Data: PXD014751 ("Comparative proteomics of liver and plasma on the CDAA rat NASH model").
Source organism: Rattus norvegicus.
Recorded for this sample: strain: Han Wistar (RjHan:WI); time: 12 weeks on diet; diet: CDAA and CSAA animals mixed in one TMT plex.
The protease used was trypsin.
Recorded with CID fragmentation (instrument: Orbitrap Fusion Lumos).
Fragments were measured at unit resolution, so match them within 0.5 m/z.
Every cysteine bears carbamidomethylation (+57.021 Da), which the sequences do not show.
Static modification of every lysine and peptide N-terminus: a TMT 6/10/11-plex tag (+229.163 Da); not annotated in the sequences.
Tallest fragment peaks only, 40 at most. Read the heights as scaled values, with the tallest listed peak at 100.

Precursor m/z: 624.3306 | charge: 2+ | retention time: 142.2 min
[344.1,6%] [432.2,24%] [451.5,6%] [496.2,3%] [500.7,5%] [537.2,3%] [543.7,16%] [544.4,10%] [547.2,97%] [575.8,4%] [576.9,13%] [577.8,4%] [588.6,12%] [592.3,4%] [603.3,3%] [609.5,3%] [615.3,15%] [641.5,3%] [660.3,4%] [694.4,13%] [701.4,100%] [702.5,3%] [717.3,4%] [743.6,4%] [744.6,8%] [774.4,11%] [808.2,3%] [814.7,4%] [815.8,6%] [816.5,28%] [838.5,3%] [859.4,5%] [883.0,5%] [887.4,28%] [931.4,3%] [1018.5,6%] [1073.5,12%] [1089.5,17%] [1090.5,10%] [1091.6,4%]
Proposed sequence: SDDIGGLWR
Estimated confidence: 0.99
Runners-up: none
Modifications: only the fixed ones
Mass error: -3.4 ppm
Share of listed intensity explained: 66%
Bonds covered: 8 of 8
Source protein: Flavin-containing monooxygenase 5 (Fmo5, Q8K4C0)
Species: Rattus norvegicus
Order not shown by the fragments: none
Fragment ions: 344.1 y2-NH3; 432.2 b2; 547.2 b3; 615.3 precursor-H2O^2; 660.3 b4; 701.4 y6; 702.5 y6+i; 717.3 b5; 774.4 b6; 816.5 y7; 859.4 a7; 887.4 b7; 931.4 y8; 1073.5 b8